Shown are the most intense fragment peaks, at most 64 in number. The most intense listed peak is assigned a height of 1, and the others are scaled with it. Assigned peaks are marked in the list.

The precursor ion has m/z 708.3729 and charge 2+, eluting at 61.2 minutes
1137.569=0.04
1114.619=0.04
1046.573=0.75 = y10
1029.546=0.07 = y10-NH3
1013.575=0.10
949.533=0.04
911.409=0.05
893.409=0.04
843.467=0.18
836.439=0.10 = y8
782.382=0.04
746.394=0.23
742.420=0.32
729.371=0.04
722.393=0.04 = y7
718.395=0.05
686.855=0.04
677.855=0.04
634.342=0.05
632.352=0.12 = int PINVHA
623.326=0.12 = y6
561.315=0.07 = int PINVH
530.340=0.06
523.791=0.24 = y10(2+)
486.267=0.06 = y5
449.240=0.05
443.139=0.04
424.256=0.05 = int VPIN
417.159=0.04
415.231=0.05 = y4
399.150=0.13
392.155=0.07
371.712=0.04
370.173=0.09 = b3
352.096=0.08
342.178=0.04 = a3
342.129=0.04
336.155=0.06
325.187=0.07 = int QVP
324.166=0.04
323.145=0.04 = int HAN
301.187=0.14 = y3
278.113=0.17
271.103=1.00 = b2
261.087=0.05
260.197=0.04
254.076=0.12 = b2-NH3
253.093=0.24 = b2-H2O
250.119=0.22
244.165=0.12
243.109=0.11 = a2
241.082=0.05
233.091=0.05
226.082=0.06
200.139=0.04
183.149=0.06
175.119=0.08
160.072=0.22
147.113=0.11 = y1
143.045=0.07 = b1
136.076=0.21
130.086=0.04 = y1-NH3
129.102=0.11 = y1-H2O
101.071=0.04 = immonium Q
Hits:
* [Formyl]-NQVPINVHANPGK - high
Mods: formylation on the N-terminus
Formula: C61H98N20O19
Calculated mass: 1414.7317 Da
Precursor mass error: -0.3 ppm
Cleavages seen: 10 of 12
From protein: Myomesin-1 (Myom1, Q62234)
Location: 294-306
Taxon: Mus musculus
Observed mass: 1414.731 Da
Stretches of unproven order: P4-I5, P11-G12

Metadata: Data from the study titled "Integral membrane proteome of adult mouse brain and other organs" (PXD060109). Origin (species): Mus musculus. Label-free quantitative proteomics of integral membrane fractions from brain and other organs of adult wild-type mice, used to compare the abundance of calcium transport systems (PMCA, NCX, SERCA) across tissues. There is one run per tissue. The sample: genotype: wild type; material: skeletal muscle; extract: integral membrane fraction (carbonate-extracted); time: adult. Proteolysis was carried out with trypsin.